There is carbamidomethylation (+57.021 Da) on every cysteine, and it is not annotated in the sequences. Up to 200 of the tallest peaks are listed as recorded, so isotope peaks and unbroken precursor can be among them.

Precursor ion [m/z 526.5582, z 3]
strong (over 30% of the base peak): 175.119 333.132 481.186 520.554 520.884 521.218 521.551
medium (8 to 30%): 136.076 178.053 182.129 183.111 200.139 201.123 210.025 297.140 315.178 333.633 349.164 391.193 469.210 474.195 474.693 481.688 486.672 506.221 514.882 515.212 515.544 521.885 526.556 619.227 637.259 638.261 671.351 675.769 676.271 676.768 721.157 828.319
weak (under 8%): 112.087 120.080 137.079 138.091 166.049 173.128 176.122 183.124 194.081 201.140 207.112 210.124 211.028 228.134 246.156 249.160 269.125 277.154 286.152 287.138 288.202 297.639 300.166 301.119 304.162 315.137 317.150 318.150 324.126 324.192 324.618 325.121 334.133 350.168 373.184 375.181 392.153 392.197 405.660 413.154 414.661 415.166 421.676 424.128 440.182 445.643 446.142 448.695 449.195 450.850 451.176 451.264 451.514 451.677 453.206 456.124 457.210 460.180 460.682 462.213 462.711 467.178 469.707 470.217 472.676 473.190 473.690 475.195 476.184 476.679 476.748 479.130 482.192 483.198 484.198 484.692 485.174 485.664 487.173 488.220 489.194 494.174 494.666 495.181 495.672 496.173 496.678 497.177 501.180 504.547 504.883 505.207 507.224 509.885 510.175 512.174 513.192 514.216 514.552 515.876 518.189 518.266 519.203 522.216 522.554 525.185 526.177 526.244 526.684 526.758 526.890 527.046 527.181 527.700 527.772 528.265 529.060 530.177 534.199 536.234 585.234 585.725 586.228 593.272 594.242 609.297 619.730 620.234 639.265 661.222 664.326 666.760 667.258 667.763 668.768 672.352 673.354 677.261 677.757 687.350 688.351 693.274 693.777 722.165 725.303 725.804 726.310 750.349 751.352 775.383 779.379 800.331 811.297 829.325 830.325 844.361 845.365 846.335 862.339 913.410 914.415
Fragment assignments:
* 175.12 = y1
* 304.16 = y2
* 391.19 = y3
* 506.22 = y4
* 637.26 = y5
* 750.35 = y6
* 913.41 = y7
* 457.21 = y7++
* 619.23 = y10++
* 413.15 = y10+++
* 675.77 = y11++
* 450.85 = y11+++
* 725.30 = y12++
* 228.13 = b2
* 828.32 = b7
* 286.15 = y2-H2O
* 287.14 = y2-NH3
* 373.18 = y3-H2O
* 489.19 = y4-NH3
* 448.70 = y7-NH3++
* 666.76 = y11-H2O++
* 210.12 = b2-H2O
* 324.19 = b3-NH3
* 811.30 = b7-NH3
* 200.14 = a2
* 520.55 = p-H2O+++
* 520.88 = p-NH3+++
* 526.56 = p+++
* 249.16 = internal-YI-CO
* 277.15 = internal-YI
* 112.09 = imm. R-NH3
* 136.08 = imm. Y
* 137.08 = imm. Y 13C
* 176.12 = y1 13C
* 201.14 = a2 13C
* 392.20 = y3 13C
* 449.20 = y7-NH3++ 13C
* 507.22 = y4 13C
* 521.22 = p-NH3+++ 13C
* 521.55 = p-NH3+++ 13C2
* 521.89 = p-NH3+++ 13C3
* 526.89 = p+++ 13C
* 619.73 = y10++ 13C
* 620.23 = y10++ 13C2
* 638.26 = y5 13C
* 639.27 = y5 13C2
* 667.26 = y11-H2O++ 13C
* 667.76 = y11-H2O++ 13C2
* 676.27 = y11++ 13C
* 676.77 = y11++ 13C2
* 725.80 = y12++ 13C
* 726.31 = y12++ 13C2
* 751.35 = y6 13C
* 829.33 = b7 13C
* 830.33 = b7 13C2
* 914.42 = y7 13C
Top candidate: QVLGNDYIMDSER with a calcium ion in place of two protons (+37.947 Da); the site is not settled
Chance of being right: 90%
Source protein: Phycobilisome 32.1 kDa linker polypeptide, phycocyanin-associated, rod 1 (cpcC1, P73203) | Taxon: Synechocystis sp. | Observed mass: 1576.653 Da

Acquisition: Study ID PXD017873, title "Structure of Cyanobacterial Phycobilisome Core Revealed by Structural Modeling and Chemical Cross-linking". Sampled organism(s): Synechocystis sp. PCC 6803 substr. GT-S. Sample details: treatment: BS3 chemical cross-linking. Digested with trypsin. The data come from Q Exactive HF.